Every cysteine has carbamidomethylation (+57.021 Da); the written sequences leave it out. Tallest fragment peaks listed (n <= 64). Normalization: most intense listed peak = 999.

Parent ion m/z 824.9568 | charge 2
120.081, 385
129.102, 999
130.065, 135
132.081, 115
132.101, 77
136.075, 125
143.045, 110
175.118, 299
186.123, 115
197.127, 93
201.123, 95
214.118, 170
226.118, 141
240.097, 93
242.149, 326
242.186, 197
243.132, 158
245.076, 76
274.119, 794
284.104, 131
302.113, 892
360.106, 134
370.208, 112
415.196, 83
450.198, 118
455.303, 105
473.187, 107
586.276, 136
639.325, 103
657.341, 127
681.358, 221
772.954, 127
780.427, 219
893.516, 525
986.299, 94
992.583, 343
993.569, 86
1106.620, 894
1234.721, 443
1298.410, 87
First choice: DWLKNVLVTLYER (prob. 99%)
Theoretical neutral mass: 1647.8984 Da | Share of listed intensity explained: 61% | Bonds covered: 8 of 12 | Residues the ladder does not order: D1-W2, T9-E12
Assigned peaks:
- imm Y, 136.075
- y1, 175.118
- internal NV-CO, 186.123
- internal VT, 201.123
- internal NV, 214.118
- internal LK, 242.186
- a2, 274.119
- b2-H2O, 284.104
- b2, 302.113
- b3, 415.196
- y3-NH3, 450.198
- b5-H2O, 639.325
- b5, 657.341
- y5, 681.358
- y6, 780.427
- y7, 893.516
- y8, 992.583
- y9, 1106.620
- y10, 1234.721

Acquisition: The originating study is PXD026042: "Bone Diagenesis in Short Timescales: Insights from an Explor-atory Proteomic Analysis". The sample material stems from Rattus rattus. Sample conditions: material: limb bone; extract: acid-insoluble guanidine hydrochloride extract. Protease: trypsin. MS/MS acquired on Q Exactive HF.